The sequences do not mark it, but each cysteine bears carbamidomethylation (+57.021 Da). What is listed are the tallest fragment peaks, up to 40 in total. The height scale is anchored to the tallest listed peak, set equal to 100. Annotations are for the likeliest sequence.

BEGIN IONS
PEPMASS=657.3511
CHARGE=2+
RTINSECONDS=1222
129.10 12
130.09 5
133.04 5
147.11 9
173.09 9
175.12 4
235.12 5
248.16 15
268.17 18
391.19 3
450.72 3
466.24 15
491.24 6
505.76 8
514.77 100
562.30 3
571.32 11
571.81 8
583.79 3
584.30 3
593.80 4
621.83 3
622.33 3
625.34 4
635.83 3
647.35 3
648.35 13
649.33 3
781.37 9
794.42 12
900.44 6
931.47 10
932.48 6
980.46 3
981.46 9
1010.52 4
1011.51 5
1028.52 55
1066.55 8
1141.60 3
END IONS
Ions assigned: 147.11 = y1, 248.16 = y2, 491.24 = y5, 647.35 = y6, 794.42 = y7, 931.47 = y8, 466.24 = y8++, 1028.52 = y9, 514.77 = y9++, 1141.60 = y10, 571.32 = y10++, 621.83 = y11++, 173.09 = b2, 1066.55 = b10, 584.30 = b11++, 129.10 = y1-H2O, 130.09 = y1-NH3, 1010.52 = y9-H2O, 1011.51 = y9-NH3, 505.76 = y9-H2O++, 562.30 = y10-H2O++, 268.17 = b3-H2O, 649.33 = b6-H2O, 648.35 = parent-H2O++, 235.12 = int PH, 622.33 = y11++ 13C
First choice: ATLPHFRGGETK
ID confidence: confident
PTMs: none
Theoretical neutral mass: 1312.6888 Da
Error: -0.9 ppm
Intensity explained: 83%
Bond coverage: 9 of 11
Precursor neutral mass: 1312.688 Da
Stretches of unproven order: G8-E10

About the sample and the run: The sample: run type: standard. Fragmentation = HCD. Origin: chemical peptide synthesis.